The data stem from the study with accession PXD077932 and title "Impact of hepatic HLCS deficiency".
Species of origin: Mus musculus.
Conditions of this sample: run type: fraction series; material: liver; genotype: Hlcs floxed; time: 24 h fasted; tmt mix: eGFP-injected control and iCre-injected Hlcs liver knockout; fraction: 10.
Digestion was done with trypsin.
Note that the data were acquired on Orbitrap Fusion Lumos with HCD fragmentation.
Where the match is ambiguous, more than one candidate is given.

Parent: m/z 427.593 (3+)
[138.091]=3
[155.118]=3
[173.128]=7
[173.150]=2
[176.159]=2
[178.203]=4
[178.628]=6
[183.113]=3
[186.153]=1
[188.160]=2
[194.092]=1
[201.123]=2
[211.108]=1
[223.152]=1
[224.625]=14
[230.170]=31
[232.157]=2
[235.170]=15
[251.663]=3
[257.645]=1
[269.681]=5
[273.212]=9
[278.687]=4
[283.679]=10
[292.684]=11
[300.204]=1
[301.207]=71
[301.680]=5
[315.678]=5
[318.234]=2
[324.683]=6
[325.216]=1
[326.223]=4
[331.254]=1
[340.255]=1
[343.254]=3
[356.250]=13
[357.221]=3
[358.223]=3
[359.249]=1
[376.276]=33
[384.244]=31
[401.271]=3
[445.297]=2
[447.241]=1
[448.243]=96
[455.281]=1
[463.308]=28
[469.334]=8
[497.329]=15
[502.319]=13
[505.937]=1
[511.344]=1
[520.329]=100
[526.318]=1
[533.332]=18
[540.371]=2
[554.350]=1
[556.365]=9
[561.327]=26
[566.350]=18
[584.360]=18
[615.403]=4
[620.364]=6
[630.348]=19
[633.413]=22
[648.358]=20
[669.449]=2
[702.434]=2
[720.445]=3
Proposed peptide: (tmt)-AM(ox)LSLGSK(tmt) [99%]
Modifications: a TMT 6/10/11-plex tag on the N-terminus, oxidation on M2 and a TMT 6/10/11-plex tag on K8
Molecular formula: C50[13C]8H103N11[15N]2O16S
Monoisotopic mass: 1279.7576 Da
Explained intensity: 76%
Measured neutral mass: 1279.757 Da
Cleavage: one end was not made by the enzyme
Order not fixed by the main ion series: none
Explained peaks:
520.329,y3
448.243,b2
301.207,b1
376.276,y1
230.170,cleaved tag
384.244,b2-CH4SO
463.308,y2
561.327,b3
633.413,y4
648.358,b4
630.348,b4-H2O
533.332,a3
584.360,b4-CH4SO
497.329,b3-CH4SO
502.319,y3-H2O
273.212,a1
173.128,int. LS-CO
620.364,a4
615.403,y4-H2O
720.445,y5
251.663,y3-H2O++
183.113,int. LS-H2O
201.123,int. LS
232.157,y2++
702.434,y5-H2O
445.297,y2-H2O
359.249,y1-NH3
223.152,y2-H2O++